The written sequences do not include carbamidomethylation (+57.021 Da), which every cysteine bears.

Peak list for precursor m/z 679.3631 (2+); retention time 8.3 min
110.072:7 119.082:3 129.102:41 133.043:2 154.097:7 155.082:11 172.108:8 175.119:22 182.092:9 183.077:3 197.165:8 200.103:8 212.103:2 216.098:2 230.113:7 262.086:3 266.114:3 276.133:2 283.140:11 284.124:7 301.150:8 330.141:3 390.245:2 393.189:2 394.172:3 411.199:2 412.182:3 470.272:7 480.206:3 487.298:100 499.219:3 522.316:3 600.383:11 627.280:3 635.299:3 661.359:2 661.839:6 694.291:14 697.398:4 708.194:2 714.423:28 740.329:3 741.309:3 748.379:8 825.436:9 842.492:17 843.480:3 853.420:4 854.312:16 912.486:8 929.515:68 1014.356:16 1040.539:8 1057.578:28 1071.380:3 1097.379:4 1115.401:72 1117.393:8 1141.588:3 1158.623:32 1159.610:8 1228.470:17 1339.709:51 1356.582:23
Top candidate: QATQSQNIPSKR
P(correct): 99%
PTMs: none; Formula: C55H96N20O20; Theoretical neutral mass: 1356.7110 Da; Protein match: Eukaryotic translation initiation factor 4E-binding protein 1 (LOC725039, A0A7M7GYW5); Taxon: Apis mellifera; Order not fixed by the main ion series: Q1-A2, S5-Q6, S10-K11
Ions assigned: a2 at 172.108; y1 at 175.119; b2-H2O at 182.092; b2-NH3 at 183.077; b2 at 200.103; internal-TQ-H2O at 212.103; internal-QS at 216.098; internal-TQ at 230.113; b3-H2O at 283.140; b3-NH3 at 284.124; b3 at 301.150; internal-SQN at 330.141; y3 at 390.245; b4-H2O at 411.199; b4-NH3 at 412.182; y4-NH3 at 470.272; y4 at 487.298; b5-NH3 at 499.219; y5 at 600.383; y6-NH3 at 697.398; y6 at 714.423; b7-H2O at 740.329; b7-NH3 at 741.309; b8-H2O at 853.420; y8-NH3 at 912.486; y8 at 929.515; y9-NH3 at 1040.539; y9 at 1057.578; y10-NH3 at 1141.588; y10 at 1158.623

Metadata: Sampled organism(s): Apis mellifera. Cleavage enzyme: trypsin. Instrument | Q Exactive.